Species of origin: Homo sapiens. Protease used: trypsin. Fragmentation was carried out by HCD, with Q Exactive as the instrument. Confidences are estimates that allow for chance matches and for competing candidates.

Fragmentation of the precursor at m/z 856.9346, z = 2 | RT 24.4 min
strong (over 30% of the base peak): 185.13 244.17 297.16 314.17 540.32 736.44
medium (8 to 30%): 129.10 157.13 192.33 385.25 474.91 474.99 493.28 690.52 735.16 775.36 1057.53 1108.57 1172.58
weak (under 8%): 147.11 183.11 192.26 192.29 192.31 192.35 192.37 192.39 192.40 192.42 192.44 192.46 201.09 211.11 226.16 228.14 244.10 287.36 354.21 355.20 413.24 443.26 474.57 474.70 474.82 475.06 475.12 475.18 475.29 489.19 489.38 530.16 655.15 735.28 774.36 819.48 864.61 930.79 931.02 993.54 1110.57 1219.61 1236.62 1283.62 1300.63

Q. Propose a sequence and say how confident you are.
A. LAEVQDSSM(+15.99)PVPAQPK (0.99)

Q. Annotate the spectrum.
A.
y1-H2O: 129.10
y1: 147.11
a2: 157.13
b2: 185.13
internal AE: 201.09
y2-H2O: 226.16
internal VQ: 228.14
internal QD: 244.10
y2: 244.17
internal PAQ: 297.16
b3: 314.17
y3-H2O: 354.21
y3-NH3: 355.20
a4: 385.25
b4: 413.24
y4: 443.26
internal PVPAQ: 493.28
y5: 540.32
y7: 736.44
y8-CH4SO: 819.48
y10-CH4SO: 993.54
y10: 1057.53
y11-CH4SO: 1108.57
y11: 1172.58
y12-NH3: 1283.62
y12: 1300.63